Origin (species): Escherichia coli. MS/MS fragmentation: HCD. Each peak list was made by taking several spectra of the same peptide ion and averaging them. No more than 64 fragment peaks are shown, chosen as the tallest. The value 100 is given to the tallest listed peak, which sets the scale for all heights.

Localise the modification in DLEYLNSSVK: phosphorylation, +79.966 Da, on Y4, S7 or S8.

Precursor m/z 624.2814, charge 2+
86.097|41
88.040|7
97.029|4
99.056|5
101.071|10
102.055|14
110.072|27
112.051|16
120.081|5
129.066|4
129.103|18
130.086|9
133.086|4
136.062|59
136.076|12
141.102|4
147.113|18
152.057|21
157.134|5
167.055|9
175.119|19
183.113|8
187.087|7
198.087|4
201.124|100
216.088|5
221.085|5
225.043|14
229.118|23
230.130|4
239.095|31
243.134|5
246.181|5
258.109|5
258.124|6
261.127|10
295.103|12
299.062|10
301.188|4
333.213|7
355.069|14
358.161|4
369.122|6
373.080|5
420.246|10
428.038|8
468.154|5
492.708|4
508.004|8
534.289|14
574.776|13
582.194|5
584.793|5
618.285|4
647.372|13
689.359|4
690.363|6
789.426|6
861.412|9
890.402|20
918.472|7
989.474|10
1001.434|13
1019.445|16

A fit to y4 at 420.246, y5 at 534.289 and y6 at 647.372 is obtained with Y4 and not with S7. The site that agrees with y4 at 420.246, y5 at 534.289 and y6 at 647.372 is Y4 and not S8. The modification is on Y4: DLEY[+79.9663]LNSSVK.

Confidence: near certain, 99%
What each peak is:
* 86.10 = immonium L/I
* 88.04 = a1
* 102.06 = immonium E
* 129.10 = y1-18
* 130.09 = y1-17
* 136.08 = immonium Y
* 147.11 = y1
* 201.12 = a2
* 229.12 = b2
* 243.13 = int LE
* 246.18 = y2
* 333.21 = y3
* 355.07 = int EY[+79.9663]-18
* 358.16 = b3
* 373.08 = int EY[+79.9663]
* 420.25 = y4
* 534.29 = y5
* 647.37 = y6
* 890.40 = y7
* 1001.43 = y8-18
* 1019.45 = y8